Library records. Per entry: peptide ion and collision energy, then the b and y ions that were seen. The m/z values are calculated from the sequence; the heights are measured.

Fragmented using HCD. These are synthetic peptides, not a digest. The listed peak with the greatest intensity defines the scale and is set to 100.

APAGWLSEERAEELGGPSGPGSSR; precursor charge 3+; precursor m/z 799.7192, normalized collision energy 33
<pre>
	169.097|66% [b2]
	175.119|11% [y1]
	240.134|17% [b3]
	252.132|3% [y5^2]
	262.151|2% [y2]
	297.156|20% [b4]
	349.183|1% [y3]
	372.685|20% [y8^2]
	401.196|5% [y9^2]
	406.204|2% [y4]
	483.235|18% [b5]
	503.257|16% [y5]
	549.272|2% [b10^2]
	560.279|17% [y6]
	596.319|8% [b6]
	615.291|2% [y13^2]
	647.311|13% [y7]
	649.312|4% [b12^2]
	713.833|6% [b13^2]
	728.861|13% [y15^2]
	744.363|21% [y8]
	770.376|7% [b14^2]
	793.382|25% [y16^2]
	798.886|2% [b15^2]
	801.385|16% [y9]
	812.394|2% [b8]
	827.397|2% [b16^2]
	857.903|12% [y17^2]
	858.406|52% [y10]
	901.419|100% [y18^2]
	957.961|98% [y19^2]
	971.490|12% [y11]
	1051.001|29% [y20^2]
	1079.512|79% [y21^2]
	1097.537|3% [b10]
	1100.533|9% [y12]
	1115.030|72% [y22^2]
	1163.557|6% [y23^2]
	1229.576|3% [y13]
	1300.613|7% [y14]
	1426.660|2% [b13]
	1653.787|2% [b16]
</pre>

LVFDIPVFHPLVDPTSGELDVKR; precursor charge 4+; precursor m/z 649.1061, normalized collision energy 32
<pre>
	175.119|9% [y1]
	213.160|55% [b2]
	303.214|3% [y2]
	315.700|5% [y5^2]
	360.228|1% [b3]
	380.222|1% [y6^2]
	402.282|15% [y3]
	408.732|5% [y7^2]
	452.248|14% [y8^2]
	475.255|11% [b4]
	502.772|3% [y9^2]
	517.309|14% [y4]
	551.299|45% [y10^2]
	554.965|3% [y15^3]
	588.339|1% [b5]
	608.812|8% [y11^2]
	630.393|18% [y5]
	658.346|3% [y12^2]
	669.362|44% [y18^3]
	707.056|13% [y19^3]
	745.399|2% [y20^3]
	759.436|9% [y6]
	763.415|30% [y14^2]
	794.422|4% [y21^3]
	816.457|26% [y7]
	831.944|15% [y15^2]
	903.489|42% [y8]
	905.478|53% [y16^2]
	955.013|5% [y17^2]
	1003.539|100% [y18^2]
	1004.537|69% [y9]
	1060.081|8% [y19^2]
	1101.590|39% [y10]
	1117.594|6% [y20^2]
	1165.641|3% [b10]
	1216.617|11% [y11]
	1315.685|5% [y12]
	1428.769|2% [y13]
	1525.822|19% [y14]
</pre>

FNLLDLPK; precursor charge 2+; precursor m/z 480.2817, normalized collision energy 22
<pre>
	147.113|4% [y1]
	244.166|28% [y2]
	262.119|100% [b2]
	349.726|4% [y6^2]
	357.250|15% [y3]
	375.203|24% [b3]
	406.747|3% [y7^2]
	472.277|70% [y4]
	488.287|3% [b4]
	585.361|58% [y5]
	603.314|6% [b5]
	698.445|90% [y6]
	716.398|5% [b6]
	812.488|29% [y7]
</pre>

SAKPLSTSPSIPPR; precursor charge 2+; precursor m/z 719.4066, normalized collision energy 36
<pre>
	175.119|17% [y1]
	369.224|27% [y3]
	576.325|5% [y11^2]
	640.372|8% [y12^2]
	666.393|17% [y6]
	753.425|14% [y7]
	854.473|8% [y8]
	941.505|28% [y9]
	1054.589|17% [y10]
	1151.642|100% [y11]
</pre>

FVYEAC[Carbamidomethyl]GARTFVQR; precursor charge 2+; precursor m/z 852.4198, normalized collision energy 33
<pre>
	175.119|82% [y1]
	247.144|60% [b2]
	303.178|12% [y2]
	402.246|8% [y3]
	410.207|18% [b3]
	439.254|3% [y7^2]
	467.764|8% [y8^2]
	539.250|18% [b4]
	547.780|6% [y9^2]
	549.314|9% [y4]
	583.298|100% [y10^2]
	610.287|9% [b5]
	647.820|11% [y11^2]
	650.362|25% [y5]
	729.351|22% [y12^2]
	765.364|4% [b13^2]
	778.886|5% [y13^2]
	1054.477|10% [b9]
	1094.552|3% [y9]
	1155.525|10% [b10]
	1302.594|10% [b11]
	1401.662|12% [b12]
	1457.695|4% [y12]
	1529.721|30% [b13]
</pre>

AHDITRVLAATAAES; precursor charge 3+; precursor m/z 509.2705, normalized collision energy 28
<pre>
	106.050|42% [y1]
	209.103|19% [b2]
	219.111|6% [b4^2]
	235.092|6% [y2]
	306.130|1% [y3]
	324.130|6% [b3]
	347.685|1% [b6^2]
	377.167|1% [y4]
	397.219|2% [b7^2]
	437.214|2% [b4]
	453.761|9% [b8^2]
	489.280|18% [b9^2]
	524.799|33% [b10^2]
	575.322|65% [b11^2]
	601.841|100% [y12^2]
	610.841|46% [b12^2]
	646.359|37% [b13^2]
	694.363|1% [b6]
	710.881|9% [b14^2]
	793.432|2% [b7]
	832.441|1% [y9]
	906.516|4% [b8]
	977.553|3% [b9]
	1048.590|5% [b10]
	1149.637|2% [b11]
	1220.675|2% [b12]
	1291.712|1% [b13]
</pre>

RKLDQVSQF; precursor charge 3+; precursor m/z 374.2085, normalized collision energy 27
<pre>
	166.086|100% [y1]
	257.161|11% [b4^2]
	321.190|7% [b5^2]
	370.724|32% [b6^2]
	398.287|6% [b3]
	414.240|26% [b7^2]
	478.270|6% [b8^2]
	513.314|23% [b4]
	641.373|28% [b5]
	740.441|10% [b6]
	827.473|4% [b7]
</pre>